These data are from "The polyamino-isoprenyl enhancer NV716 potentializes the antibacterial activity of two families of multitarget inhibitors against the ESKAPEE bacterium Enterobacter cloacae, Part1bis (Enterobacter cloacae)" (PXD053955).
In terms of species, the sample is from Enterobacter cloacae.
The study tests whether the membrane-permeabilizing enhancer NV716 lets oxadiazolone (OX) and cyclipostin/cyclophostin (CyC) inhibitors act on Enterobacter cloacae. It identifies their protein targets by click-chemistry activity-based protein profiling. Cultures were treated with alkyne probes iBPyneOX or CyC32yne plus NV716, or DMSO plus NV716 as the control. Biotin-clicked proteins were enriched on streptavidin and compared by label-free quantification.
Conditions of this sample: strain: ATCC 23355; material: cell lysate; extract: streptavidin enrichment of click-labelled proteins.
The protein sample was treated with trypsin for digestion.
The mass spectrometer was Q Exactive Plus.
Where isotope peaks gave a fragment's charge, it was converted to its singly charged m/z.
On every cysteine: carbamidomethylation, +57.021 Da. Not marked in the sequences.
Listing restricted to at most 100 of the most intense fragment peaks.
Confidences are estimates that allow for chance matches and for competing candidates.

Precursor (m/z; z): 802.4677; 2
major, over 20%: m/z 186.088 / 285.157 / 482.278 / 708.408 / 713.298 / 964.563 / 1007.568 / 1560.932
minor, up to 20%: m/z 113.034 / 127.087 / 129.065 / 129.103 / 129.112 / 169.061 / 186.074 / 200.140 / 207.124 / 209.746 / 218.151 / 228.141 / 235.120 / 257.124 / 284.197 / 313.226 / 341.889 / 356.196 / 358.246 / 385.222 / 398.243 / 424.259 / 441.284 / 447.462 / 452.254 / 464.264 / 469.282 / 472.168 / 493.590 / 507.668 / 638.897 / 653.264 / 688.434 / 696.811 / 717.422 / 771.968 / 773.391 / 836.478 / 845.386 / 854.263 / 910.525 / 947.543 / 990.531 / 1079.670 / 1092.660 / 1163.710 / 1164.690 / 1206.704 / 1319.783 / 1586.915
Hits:
#1 GQVLAKPGSIK[+43.0058]PHTK | very likely
Mods: carbamylation on K11
Elemental formula: C71H122N22O20
Calculated monoisotopic mass: 1602.9206 Da
Precursor mass error: +0.2 ppm
Share of listed intensity explained: 39%
Cleavages seen: 8 of 14
Order not shown by the fragments: G1-Q2, G8-K11, H13-K15
Annotated peaks:
y1-H2O	129.103
b2-NH3	169.061
b2	186.088
int. VLA	284.197
b3	285.157
int. LAK	313.226
y3	385.222
b4	398.243
a5	441.284
b5-NH3	452.254
y4-H2O	464.264
b5	469.282
y4	482.278
y7-NH3	836.478
y8	910.525
y9-NH3	990.531
y9	1007.568
y11	1206.704
y12	1319.783